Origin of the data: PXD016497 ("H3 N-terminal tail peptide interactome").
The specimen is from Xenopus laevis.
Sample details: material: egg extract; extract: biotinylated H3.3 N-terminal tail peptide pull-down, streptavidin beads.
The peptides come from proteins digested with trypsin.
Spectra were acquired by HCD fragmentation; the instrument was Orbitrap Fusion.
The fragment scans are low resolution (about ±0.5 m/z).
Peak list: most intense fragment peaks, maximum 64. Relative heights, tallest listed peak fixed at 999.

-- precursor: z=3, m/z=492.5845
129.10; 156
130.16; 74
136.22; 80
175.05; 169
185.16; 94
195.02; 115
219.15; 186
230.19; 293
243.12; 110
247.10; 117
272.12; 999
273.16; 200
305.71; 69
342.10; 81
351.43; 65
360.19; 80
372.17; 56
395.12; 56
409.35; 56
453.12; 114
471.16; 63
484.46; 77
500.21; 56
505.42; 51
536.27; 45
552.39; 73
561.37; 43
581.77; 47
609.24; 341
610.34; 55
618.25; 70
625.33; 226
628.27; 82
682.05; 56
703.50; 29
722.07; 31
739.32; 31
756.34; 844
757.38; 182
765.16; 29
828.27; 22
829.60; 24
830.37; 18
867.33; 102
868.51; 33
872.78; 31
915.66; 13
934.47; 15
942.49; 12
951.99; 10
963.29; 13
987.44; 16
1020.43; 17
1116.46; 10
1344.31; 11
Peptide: FVLEETEQLDPR
Confidence: confident, 99%
PTMs: none
Precursor error: +0.9 ppm
Bonds covered: 8 of 11
Precursor neutral mass: 1474.732 Da
Stretches of unproven order: F1-V2, T6-E7, L9-D10
Fragment matches:
175.05 y1
272.12 y2
500.21 y4
628.27 y5
987.44 y8
1116.46 y9
247.10 b2
360.19 b3
618.25 b5
739.32 y6-H2O
342.10 b3-H2O
471.16 b4-H2O
536.27 b9-H2O++
219.15 a2